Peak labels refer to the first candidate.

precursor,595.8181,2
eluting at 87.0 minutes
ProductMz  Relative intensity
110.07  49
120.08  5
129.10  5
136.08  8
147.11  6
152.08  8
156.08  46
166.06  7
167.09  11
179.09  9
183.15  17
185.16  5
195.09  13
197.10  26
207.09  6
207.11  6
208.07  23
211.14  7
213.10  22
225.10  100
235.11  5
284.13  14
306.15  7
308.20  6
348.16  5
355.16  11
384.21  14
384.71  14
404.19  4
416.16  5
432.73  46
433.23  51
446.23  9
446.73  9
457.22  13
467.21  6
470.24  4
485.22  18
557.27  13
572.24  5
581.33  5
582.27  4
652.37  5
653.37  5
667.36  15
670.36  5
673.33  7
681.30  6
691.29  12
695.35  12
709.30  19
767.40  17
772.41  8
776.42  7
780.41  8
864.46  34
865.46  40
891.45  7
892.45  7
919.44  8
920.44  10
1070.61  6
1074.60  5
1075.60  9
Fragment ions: y6 (673.33); y7 (772.41); b2 (235.11); b3 (306.15); a2 (207.11); F immonium (120.08)
Best candidate: SFALVNGNNVR 45% or something unlisted 55%

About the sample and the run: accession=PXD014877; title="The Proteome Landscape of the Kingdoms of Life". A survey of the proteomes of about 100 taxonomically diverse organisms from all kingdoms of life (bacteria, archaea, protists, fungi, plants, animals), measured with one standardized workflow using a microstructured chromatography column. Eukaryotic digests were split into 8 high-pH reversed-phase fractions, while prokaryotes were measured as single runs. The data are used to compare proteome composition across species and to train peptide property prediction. Experimental condition: organism: Gallus gallus; fraction: high-pH fraction 7. For digestion, trypsin was used. Instrument: Q Exactive; fragmentation: HCD.